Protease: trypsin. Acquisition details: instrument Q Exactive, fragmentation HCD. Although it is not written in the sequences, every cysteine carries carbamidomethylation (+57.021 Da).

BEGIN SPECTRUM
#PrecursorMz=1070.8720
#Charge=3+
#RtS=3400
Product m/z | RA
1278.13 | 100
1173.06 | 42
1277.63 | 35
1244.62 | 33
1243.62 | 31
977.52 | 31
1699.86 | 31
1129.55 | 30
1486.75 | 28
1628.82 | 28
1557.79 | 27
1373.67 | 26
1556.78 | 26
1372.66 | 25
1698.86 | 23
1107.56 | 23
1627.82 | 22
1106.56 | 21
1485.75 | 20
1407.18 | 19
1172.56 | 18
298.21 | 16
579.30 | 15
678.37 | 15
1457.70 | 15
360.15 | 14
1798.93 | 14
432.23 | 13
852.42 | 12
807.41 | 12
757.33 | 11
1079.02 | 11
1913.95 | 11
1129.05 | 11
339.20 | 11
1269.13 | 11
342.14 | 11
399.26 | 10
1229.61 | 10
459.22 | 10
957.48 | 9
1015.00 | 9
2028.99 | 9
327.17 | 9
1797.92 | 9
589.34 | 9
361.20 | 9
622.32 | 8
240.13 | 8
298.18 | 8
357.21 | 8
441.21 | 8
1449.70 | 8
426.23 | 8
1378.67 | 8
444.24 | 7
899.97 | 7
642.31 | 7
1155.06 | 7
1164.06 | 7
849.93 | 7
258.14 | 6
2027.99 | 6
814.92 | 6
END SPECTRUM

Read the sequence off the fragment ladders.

Precursor m/z 1070.8720, charge 3+, neutral mass 3209.594 Da.

y ladder (C-terminus first), start = water + proton (19.018):
y2 361.20: +342.18 = a gap that may be R + W (this step gives no order)
y3 432.23: +71.03 = A
y4 579.30: +147.07 = F
y5 678.37: +99.07 = V
y6 807.41: +129.04 = E
y8 977.52: +170.11 = a gap that may be A + V, or G + L/I (this step gives no order)
y9 1106.56: +129.04 = E
y10 1243.62: +137.06 = H
y11 1372.66: +129.04 = E
y12 1485.75: +113.09 = L/I
y13 1556.78: +71.03 = A
y14 1627.82: +71.04 = A
y15 1698.86: +71.04 = A
y16 1797.92: +99.06 = V
y18 2027.99: +230.07 = maybe D + D
Whole peptide (MH+) minus the last y ion: 1182.61 = an unassigned stretch

b ions read from the N-terminal end; the starting point is a proton (1.007):
b 298.21: +297.20 = an unassigned stretch
b 399.26: +101.05 = T

b 399.26 plus y 2027.99 differs from the neutral mass plus two protons by 784.36 = an unassigned stretch

Putting the steps together: <297.20>T<784.36><230.07>VAAALEHE<170.11>EVFA<342.18>. This is not a full sequence. L is written for L/I.

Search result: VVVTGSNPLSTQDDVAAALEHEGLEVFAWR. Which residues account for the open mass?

Gap 297.20 -> VVV (297.205)
Gap 784.36 -> GSNPLSTQ (784.372)
Gap 230.07 -> DD (230.054)
Gap 170.11 -> GL (170.106)
Gap 342.18 -> WR (342.180)
Calculated mass 3209.599 Da; observed 3209.594 Da.

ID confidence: 0.99
Fragment assignments: int(VTG-H2O) at 240.13 | int(VTG) at 258.14 | int(PLS) at 298.18 | b3 at 298.21 | int(VVTG) at 357.21 | int(TGSN) at 360.15 | y2 at 361.20 | b4 at 399.26 | y3 at 432.23 | y4 at 579.30 | y10++ at 622.32 | int(PLSTQD) at 642.31 | y5 at 678.37 | y6 at 807.41 | y15++ at 849.93 | y8 at 977.52 | y9 at 1106.56 | y9 M+1 at 1107.56 | y20++ at 1129.05 | y20++ M+1 at 1129.55 | y21-NH3++ at 1164.06 | y21++ at 1172.56 | y21++ M+1 at 1173.06 | y10 at 1243.62 | y10 M+1 at 1244.62 | y23-NH3++ at 1269.13 | y23++ at 1277.63 | y23++ M+1 at 1278.13 | y11 at 1372.66 | y11 M+1 at 1373.67 | y12 at 1485.75 | y12 M+1 at 1486.75 | y13 at 1556.78 | y13 M+1 at 1557.79 | y14 at 1627.82 | y14 M+1 at 1628.82 | y15 at 1698.86 | y15 M+1 at 1699.86 | y16 at 1797.92 | y16 M+1 at 1798.93 | y18 at 2027.99 | y18 M+1 at 2028.99